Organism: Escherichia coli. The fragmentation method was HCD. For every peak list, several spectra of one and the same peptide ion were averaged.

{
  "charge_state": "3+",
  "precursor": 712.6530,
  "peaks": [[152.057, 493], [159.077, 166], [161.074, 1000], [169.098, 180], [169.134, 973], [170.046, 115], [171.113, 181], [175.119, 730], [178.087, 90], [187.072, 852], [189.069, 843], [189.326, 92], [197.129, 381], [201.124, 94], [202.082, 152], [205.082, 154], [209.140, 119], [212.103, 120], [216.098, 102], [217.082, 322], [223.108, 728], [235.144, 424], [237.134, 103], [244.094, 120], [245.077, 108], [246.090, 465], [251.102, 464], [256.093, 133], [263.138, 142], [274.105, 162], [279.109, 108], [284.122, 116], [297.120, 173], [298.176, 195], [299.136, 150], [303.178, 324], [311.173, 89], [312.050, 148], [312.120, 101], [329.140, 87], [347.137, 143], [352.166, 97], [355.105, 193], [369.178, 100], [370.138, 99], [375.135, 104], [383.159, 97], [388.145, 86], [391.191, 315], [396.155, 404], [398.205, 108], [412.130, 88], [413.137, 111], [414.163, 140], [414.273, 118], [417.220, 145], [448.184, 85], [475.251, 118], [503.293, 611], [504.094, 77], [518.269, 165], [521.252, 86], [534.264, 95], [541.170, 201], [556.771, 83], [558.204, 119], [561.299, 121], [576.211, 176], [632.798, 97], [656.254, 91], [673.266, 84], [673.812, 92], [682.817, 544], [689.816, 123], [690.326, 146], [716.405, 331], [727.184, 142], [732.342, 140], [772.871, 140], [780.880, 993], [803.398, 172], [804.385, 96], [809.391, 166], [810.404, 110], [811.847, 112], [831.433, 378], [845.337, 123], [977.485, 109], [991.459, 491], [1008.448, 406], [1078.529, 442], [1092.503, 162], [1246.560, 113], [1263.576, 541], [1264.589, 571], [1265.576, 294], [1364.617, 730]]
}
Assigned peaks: y6 = 716.405, y7 +D = 831.433, y8 +C[Carbamidomethyl] = 991.459, y9 +T = 1092.503, y11 +GN = 1263.576, y12 +T = 1364.617, y12++ = 682.817, y13++ +V = 732.342, y14++ +P = 780.880, b2 +GM = 189.069, b3 +G = 246.090, b4 +E = 375.135, b6 +SN = 576.211, b7 +P = 673.266, y11-NH3 = 1246.560, y12-H2O++ = 673.812, b6-H2O = 558.204, a2 = 161.074, a4 = 347.137, int. GES-H2O = 256.093, int. GES = 274.105, int. PVT = 298.176, int. SNP = 299.136, int. NPV = 311.173, int. GESN = 388.145, int. SNPV = 398.205, y11 isotope = 1264.589, y11 2nd isotope = 1265.576
Best hit: GMGESNPVTGNTC[Carbamidomethyl]DN[Deamidated]VKQRA
Reliability: 98%
Other possibilities: none
Modified residues: carbamidomethylation on C13 and deamidation on N15; Chemical formula: C83H138N28O34S2; Monoisotopic mass: 2134.9372 Da; Protein match: Outer membrane protein A (ompA, P0A910); Position in protein: 299-318; Organism: Escherichia coli; Order taken from the database: G1-M2, S5-N6, G10-N11, N15-A20